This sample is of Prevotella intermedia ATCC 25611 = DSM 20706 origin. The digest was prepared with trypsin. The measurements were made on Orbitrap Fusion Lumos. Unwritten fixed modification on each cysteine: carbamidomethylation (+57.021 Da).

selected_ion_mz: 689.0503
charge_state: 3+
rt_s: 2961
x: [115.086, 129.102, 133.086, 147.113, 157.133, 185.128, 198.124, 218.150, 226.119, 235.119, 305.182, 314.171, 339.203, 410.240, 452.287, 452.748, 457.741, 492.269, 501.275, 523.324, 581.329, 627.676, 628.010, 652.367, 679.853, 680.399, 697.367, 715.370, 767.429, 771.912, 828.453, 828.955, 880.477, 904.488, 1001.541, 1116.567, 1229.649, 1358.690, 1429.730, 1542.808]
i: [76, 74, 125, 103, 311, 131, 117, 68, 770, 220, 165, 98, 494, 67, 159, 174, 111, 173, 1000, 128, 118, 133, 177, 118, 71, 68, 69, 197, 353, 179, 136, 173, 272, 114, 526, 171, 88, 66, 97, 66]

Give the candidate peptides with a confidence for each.
ALPQILAELDPHSVYISAK
Probability correct: 0.99

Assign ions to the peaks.
147.11,y1
218.15,y2
305.18,y3
581.33,y5
680.40,y6
767.43,y7
904.49,y8
452.75,y8++
1001.54,y9
501.28,y9++
1116.57,y10
1229.65,y11
1358.69,y12
679.85,y12++
1429.73,y13
715.37,y13++
1542.81,y14
771.91,y14++
828.45,y15++
627.68,y17+++
185.13,b2
410.24,b4
523.32,b5
129.10,y1-H2O
492.27,y9-H2O++
157.13,a2
198.12,int PQ-CO
226.12,int PQ
235.12,int PH
314.17,int LAE
339.20,int LPQ
452.29,int LPQI
652.37,int PQILAE
697.37,int PHSVYI
628.01,y17+++ isotope
828.96,y15++ isotope